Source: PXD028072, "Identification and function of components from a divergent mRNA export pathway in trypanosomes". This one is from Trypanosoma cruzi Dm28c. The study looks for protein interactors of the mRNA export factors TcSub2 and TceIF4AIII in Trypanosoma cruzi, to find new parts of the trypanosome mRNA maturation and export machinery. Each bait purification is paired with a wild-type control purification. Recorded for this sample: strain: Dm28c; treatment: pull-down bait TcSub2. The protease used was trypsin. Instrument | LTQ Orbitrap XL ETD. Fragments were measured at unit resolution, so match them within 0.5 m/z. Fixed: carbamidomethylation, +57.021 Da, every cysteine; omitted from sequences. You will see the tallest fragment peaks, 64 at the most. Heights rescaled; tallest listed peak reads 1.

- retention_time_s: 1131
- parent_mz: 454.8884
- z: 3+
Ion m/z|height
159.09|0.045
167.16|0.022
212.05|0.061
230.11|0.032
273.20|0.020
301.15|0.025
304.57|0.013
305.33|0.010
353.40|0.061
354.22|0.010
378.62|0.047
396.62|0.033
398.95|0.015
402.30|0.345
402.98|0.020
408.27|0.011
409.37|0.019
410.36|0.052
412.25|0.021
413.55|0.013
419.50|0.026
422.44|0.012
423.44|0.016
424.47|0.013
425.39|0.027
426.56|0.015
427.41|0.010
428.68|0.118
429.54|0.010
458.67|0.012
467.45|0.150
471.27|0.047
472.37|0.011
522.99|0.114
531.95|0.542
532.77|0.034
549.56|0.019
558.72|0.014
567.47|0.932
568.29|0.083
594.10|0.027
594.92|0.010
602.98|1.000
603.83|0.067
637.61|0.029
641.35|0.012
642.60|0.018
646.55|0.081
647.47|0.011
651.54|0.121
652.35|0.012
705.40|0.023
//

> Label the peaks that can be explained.
471.27  y4
705.40  y6 +PH
353.40  y6²⁺
410.36  y7²⁺ +N
467.45  y8²⁺ +N
531.95  y9²⁺ +E
567.47  y10²⁺ +A
602.98  y11²⁺ +A
402.30  y11³⁺
646.55  y12²⁺ +S
159.09  b2 +AS
230.11  b3 +A
301.15  b4 +A
522.99  y9-H2O²⁺
212.05  b3-H2O
412.25  b5-H2O
472.37  y4 13C

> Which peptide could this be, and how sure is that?
ASAAENNPHPAQR
Match confidence: 0.99

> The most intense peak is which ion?
The m/z 602.98 peak is y11²⁺, meaning the last 11 residues (AAENNPHPAQR), charge 2+.